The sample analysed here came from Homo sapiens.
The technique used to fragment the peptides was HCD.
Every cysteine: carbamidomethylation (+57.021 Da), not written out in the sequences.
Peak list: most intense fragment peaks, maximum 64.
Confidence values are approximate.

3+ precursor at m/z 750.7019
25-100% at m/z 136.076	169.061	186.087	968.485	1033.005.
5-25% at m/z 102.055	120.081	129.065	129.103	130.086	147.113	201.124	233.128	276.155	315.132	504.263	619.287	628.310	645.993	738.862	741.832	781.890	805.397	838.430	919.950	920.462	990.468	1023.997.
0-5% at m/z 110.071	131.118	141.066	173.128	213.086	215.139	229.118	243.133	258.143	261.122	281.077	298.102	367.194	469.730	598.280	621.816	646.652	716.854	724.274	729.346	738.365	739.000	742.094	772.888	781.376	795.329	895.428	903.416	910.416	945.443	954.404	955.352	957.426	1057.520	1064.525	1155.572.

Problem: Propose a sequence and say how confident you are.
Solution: GQEPYLSSREIGQSVDEVEK
Estimated confidence: firm

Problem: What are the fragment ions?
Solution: 102.055 (immonium E), 129.103 (y_1-H2O), 130.086 (y_1-NH3), 136.076 (immonium Y), 147.113 (y_1), 169.061 (b_2-NH3), 173.128 (int LS-CO), 186.087 (b_2), 201.124 (int LS), 215.139 (int EI-CO), 229.118 (int EV), 233.128 (int PY-CO), 243.133 (int EI), 258.143 (y_2-H2O), 261.122 (int PY), 276.155 (y_2), 298.102 (b_3-NH3), 315.132 (b_3), 504.263 (y_4), 619.287 (y_5), 621.816 (b_11-H2O²⁺), 645.993 (y_17³⁺), 738.365 (y_13²⁺), 772.888 (y_14-H2O²⁺), 781.890 (y_14²⁺), 805.397 (y_7), 838.430 (y_15²⁺), 919.950 (y_16²⁺), 968.485 (y_17²⁺), 990.468 (y_9), 1023.997 (y_18-H2O²⁺), 1033.005 (y_18²⁺)